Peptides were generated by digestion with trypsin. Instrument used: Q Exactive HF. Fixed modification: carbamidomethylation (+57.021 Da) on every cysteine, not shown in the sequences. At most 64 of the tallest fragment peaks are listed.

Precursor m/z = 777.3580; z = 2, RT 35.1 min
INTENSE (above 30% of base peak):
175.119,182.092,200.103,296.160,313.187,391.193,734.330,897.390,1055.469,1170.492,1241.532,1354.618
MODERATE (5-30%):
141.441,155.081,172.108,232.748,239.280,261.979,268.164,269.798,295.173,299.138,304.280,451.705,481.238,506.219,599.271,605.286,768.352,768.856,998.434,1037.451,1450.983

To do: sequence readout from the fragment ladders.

From precursor m/z 777.3580 and charge 2+, the neutral mass comes to 1552.701 Da.

We read the y series from the C-terminus, starting from water plus a proton (19.018):
y1 175.119: +156.101 = R
y3 391.193: +216.074 = tentatively D + T, or E + S, order unknown
y4 506.219: +115.026 = D
y5 605.286: +99.067 = V
y6 734.330: +129.044 = a gap consistent with E
y7 897.390: +163.060 = Y
y8 998.434: +101.044 = T
y9 1055.469: +57.035 = G
y10 1170.492: +115.023 = D
y11 1241.532: +71.040 = A
y12 1354.618: +113.086 = L/I
Gap from the last y ion to MH+: 199.09 = tentatively A + Q, order unknown

From a start of one proton (1.007), the b ions read from the N-terminal end:
b2 200.103: +199.096 = tentatively A + Q, order unknown
b3 313.187: +113.084 = L/I

These singly charged ions give only part of the sequence: [gap 199.096]LADGTY[gap 129.044]VD[gap 216.074]R. Leu and Ile weigh the same, so both are written L.

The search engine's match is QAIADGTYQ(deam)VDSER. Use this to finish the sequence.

QA weighs 199.096, for the gap of 199.096.
Q(deam) weighs 129.043, for the gap of 129.044.
SE weighs 216.075, for the gap of 216.074.
The whole peptide comes to 1552.701 Da, against 1552.701 measured.

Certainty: 0.99
Marked peaks:
y(11): 1241.532
y(9): 1055.469
y(10): 1170.492
y(3): 391.193
y(7): 897.390
b(2): 200.103
b(3): 313.187
y(6): 734.330
y(12): 1354.618
b(3)-NH3: 296.160
y(1): 175.119
b(2)-H2O: 182.092
a(2): 172.108
y(4): 506.219
precursor-H2O++ iso1: 768.856
b(5)-H2O: 481.238
y(8): 998.434
precursor-H2O++: 768.352
y(5): 605.286
y(9)-H2O: 1037.451
b(3)-H2O: 295.173